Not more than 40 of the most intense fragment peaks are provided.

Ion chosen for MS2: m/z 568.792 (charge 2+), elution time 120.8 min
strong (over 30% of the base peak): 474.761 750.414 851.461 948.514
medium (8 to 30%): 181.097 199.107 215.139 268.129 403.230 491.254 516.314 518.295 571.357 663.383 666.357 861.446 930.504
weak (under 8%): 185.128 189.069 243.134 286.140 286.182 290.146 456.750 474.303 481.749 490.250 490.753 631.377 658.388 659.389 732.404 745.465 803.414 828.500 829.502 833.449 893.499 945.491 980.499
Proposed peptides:
* GMPTSFLIDR - 0.99
Modified residues: none
Chemical formula: C50H81N13O15S
Calculated mass: 1135.5696 Da
Bond coverage: 7 of 9
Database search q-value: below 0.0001
Source protein: Thiol:disulfide interchange protein DsbE, putative (CT1072, Q8KDH8)
Residues: 131-140
Organism: Chlorobaculum tepidum
Residues whose order the peaks leave open: G1-M2, D9-R10
Explained peaks:
290.146 → y(2)
403.230 → y(3)
516.314 → y(4)
663.383 → y(5)
750.414 → y(6)
851.461 → y(7)
948.514 → y(8)
474.761 → y(8)^2+
189.069 → b(2)
732.404 → y(6)-H2O
833.449 → y(7)-H2O
930.504 → y(8)-H2O
181.097 → internal PT-H2O
199.107 → internal PT
268.129 → internal PTS-H2O
286.140 → internal PTS

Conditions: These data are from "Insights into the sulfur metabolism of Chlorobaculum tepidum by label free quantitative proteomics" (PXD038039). Species: Chlorobaculum tepidum TLS. Sample details: material: whole cell lysate; time: 20 hours post incubation. Proteolysis was carried out with trypsin. Fragmentation was carried out by HCD.